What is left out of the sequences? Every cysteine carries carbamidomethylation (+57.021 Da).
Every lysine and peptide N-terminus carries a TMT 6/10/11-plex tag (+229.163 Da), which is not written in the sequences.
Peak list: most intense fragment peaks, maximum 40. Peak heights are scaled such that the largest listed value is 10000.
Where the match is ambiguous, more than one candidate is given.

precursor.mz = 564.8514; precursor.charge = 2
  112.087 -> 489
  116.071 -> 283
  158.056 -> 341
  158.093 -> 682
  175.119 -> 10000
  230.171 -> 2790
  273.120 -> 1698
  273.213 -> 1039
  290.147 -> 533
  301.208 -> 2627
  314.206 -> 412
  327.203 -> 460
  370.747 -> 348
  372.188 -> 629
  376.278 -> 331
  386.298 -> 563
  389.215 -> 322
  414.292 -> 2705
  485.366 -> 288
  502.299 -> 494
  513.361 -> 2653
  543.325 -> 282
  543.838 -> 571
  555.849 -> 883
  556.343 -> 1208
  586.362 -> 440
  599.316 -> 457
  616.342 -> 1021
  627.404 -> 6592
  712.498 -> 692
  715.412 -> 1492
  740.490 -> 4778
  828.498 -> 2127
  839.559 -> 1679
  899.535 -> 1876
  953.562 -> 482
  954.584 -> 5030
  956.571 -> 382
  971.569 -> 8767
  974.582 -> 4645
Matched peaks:
112.087 immonium R-NH3
158.093 y1-NH3
175.119 y1
230.171 intact tag
273.120 y2-NH3
273.213 a1
290.147 y2
301.208 b1
327.203 internal LVN
372.188 y3-NH3
386.298 a2
389.215 y3
414.292 b2
485.366 a3
502.299 y4
513.361 b3
555.849 prec-H2O++
556.343 prec-NH3++
599.316 y5-NH3
616.342 y5
627.404 b4
712.498 a5
715.412 y6
740.490 b5
828.498 y7
839.559 b6
954.584 b7
Suggested sequence: ALVNLVDR
Chance of being right: 0.99
Formula: C47[13C]4H90N13[15N]O14
Calculated monoisotopic mass: 1127.6865 Da
Precursor error: +1.5 ppm
Explained intensity: 74%
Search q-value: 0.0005
Species: Chlamydomonas reinhardtii
Order not fixed by the main ion series: none

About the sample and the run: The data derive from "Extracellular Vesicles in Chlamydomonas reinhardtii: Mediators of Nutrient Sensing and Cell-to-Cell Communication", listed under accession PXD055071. Sample source (organism): Chlamydomonas reinhardtii. The sample: material: extracellular vesicles from culture medium. Protease used: trypsin. Instrument used: Orbitrap Fusion. Fragmentation used: HCD.